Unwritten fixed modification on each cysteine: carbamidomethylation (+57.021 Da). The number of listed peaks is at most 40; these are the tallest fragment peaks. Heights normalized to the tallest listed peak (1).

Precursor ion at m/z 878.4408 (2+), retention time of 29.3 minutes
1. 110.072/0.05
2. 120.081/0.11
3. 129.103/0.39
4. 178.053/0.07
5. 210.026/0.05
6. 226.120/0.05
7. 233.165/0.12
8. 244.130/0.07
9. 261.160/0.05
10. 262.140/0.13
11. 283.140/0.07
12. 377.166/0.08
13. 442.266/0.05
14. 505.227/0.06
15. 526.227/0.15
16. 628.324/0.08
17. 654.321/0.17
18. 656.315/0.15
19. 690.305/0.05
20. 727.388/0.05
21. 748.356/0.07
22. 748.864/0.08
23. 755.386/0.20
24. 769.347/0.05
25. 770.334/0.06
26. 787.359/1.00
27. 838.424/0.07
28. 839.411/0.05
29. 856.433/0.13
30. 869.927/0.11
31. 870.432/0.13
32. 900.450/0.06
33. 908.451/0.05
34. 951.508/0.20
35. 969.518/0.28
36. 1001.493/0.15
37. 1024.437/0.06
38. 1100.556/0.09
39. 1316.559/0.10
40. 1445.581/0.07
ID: FLSNGHVTIPGQQDKD
Confidence: 99%
Modifications: none; Calculated monoisotopic mass: 1754.8588 Da; Mass error: +4.7 ppm; Cleavages seen: 9 of 15; Protein's organism: Homo sapiens; Residues the ladder does not order: F1-L2, S3-H6, G11-Q12, K15-D16
Ion assignments:
787.36 y7
969.52 b9
951.51 b9-18
755.39 b7
654.32 int. PGQQDK
656.32 b6
1001.49 y9
526.23 int. PGQQD
856.43 b8
870.43 prec-17(2+) iso1
262.14 y2
233.17 a2
869.93 prec-17(2+)
120.08 immonium F
1100.56 y10
748.86 y14(2+) iso1
377.17 y3
628.32 a6
748.36 y14(2+)
283.14 int. PGQ
838.42 b8-18
244.13 y2-18
770.33 y7-17
900.45 y8
505.23 y4
261.16 b2
839.41 b8-17
727.39 a7
110.07 immonium H
769.35 y7-18
690.31 y6

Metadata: The sample analysed here came from Homo sapiens. Experimental condition: strain: HUVEC; material: endothelial cell lysate immunoprecipitate; treatment: VEGF; time: 60 min; extract: control IP (mouse IgG); method: nanoLC-MS/MS Q Exactive, label-free DDA. The data were collected using HCD fragmentation.